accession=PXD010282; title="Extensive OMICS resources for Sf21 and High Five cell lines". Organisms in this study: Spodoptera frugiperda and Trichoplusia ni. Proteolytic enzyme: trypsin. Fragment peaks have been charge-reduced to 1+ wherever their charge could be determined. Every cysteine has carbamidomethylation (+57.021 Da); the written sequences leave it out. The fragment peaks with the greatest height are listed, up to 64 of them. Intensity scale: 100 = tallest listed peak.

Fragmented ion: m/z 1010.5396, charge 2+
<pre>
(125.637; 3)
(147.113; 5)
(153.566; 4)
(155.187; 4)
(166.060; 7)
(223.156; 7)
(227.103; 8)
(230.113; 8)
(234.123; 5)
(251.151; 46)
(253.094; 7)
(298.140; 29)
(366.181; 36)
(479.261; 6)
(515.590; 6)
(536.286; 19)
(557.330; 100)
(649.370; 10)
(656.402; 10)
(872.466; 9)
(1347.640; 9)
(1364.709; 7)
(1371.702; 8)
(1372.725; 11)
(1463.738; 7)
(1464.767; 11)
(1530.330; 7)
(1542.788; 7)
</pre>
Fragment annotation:
147.113 → y1
557.330 → y5
656.402 → y6
872.466 → y8
1371.702 → y13
251.151 → b2
366.181 → b3
479.261 → b4
536.286 → b5
649.370 → b6
1463.738 → b14
1347.640 → b13-17
1542.788 → b15-18
223.156 → a2
227.103 → internal PE
253.094 → internal HD
298.140 → internal PEA
Sequence: LHDLGLSGNQLSEVPEAIK
Est. probability: 0.99
Not ruled out: nothing close
Chemical formula: C88H146N24O30 | Calculated mass: 2019.0637 Da | Cleavages seen: 9 of 18 | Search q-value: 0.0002